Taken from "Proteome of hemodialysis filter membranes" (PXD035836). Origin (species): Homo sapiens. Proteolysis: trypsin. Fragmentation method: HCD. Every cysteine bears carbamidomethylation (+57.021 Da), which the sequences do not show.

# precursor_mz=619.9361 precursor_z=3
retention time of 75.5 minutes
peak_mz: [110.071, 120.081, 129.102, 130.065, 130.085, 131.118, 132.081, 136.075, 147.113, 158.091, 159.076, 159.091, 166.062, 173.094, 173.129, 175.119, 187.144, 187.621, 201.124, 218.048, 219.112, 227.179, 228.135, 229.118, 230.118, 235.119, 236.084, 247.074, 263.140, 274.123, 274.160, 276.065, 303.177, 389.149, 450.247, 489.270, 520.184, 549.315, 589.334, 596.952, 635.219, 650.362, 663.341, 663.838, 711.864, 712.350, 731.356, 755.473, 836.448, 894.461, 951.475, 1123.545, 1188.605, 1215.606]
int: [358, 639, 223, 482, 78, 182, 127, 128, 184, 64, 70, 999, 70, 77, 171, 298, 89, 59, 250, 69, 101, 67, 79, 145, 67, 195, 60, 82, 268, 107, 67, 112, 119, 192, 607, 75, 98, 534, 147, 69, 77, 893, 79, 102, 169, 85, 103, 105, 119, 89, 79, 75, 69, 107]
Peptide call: LCDMDTDGGGWTVFQR
How sure: 0.99
Modifications: only the fixed ones | Monoisotopic mass: 1856.7822 Da | Precursor error: +2.3 ppm | Neutral mass: 1856.786 Da | Order not shown by the fragments: L1-C2, T6-G10
Marked peaks:
- 175.119: y1+
- 303.177: y2+
- 450.247: y3+
- 549.315: y4+
- 650.362: y5+
- 836.448: y6+
- 274.123: b2+
- 389.149: b3+
- 520.184: b4+
- 635.219: b5+
- 158.091: y1-NH3+
- 173.129: internal TV-CO
- 201.124: internal TV
- 247.074: internal DM
- 276.065: internal CD
- 120.081: F immonium
- 159.091: W immonium